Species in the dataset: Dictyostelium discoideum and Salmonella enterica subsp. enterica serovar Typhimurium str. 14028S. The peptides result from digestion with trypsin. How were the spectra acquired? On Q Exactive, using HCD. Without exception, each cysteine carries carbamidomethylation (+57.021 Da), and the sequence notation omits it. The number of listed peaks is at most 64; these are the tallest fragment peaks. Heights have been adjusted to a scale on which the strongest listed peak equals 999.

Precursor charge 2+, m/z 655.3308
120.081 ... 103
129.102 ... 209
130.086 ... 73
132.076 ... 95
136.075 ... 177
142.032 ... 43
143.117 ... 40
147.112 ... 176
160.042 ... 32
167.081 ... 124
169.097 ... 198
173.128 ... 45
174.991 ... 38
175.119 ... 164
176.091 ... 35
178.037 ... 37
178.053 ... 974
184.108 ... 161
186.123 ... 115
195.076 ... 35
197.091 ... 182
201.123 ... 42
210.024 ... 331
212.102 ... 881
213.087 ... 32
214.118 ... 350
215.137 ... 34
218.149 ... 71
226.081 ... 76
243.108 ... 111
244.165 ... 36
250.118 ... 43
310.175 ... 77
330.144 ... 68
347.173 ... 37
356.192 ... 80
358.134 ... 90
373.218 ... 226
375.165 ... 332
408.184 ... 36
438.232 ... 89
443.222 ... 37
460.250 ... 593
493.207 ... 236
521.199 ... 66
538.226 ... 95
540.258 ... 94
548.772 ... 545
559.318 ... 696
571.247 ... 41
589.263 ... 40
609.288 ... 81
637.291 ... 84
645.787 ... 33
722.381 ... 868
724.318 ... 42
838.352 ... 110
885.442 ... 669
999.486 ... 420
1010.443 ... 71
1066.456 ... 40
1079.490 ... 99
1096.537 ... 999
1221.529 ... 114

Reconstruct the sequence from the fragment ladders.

The precursor ion (m/z 655.3308, charge 2+) has a neutral mass of 1308.647 Da.

Reading from the C-terminal end, the y series starts at water plus a proton (19.018):
y1 175.119: +156.101 = R
y3 373.218: +198.099 = a gap consistent with P + T
y4 460.250: +87.032 = S
y5 559.318: +99.068 = V
y6 722.381: +163.063 = Y
y7 885.442: +163.061 = Y
y8 999.486: +114.044 = N
y9 1096.537: +97.051 = P
The gap from the last y ion to the whole peptide (MH+) is 213.12, which corresponds to a gap consistent with G + R, or N + V

So far the sequence reads <213.12>PNYYVS<198.099>R, with masses in place of the unread parts.

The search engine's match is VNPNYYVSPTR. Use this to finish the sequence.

VN accounts for the 213.12 gap (calc. 213.111).
PT accounts for the 198.099 gap (calc. 198.100).
Its calculated mass is 1308.646 Da, and the precursor gives 1308.647.

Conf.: 99%
Assignments: 136.075 [immonium Y] | 175.119 [y1] | 184.108 [internal NP-CO] | 186.123 [a2] | 197.091 [b2-NH3] | 212.102 [internal NP] | 214.118 [b2] | 356.192 [y3-NH3] | 373.218 [y3] | 375.165 [internal PNY] | 408.184 [b4-NH3] | 443.222 [y7++] | 460.250 [y4] | 538.226 [internal PNYY] | 540.258 [y9-NH3++] | 548.772 [y9++] | 559.318 [y5] | 571.247 [b5-NH3] | 637.291 [internal PNYYV] | 722.381 [y6] | 885.442 [y7] | 999.486 [y8] | 1096.537 [y9]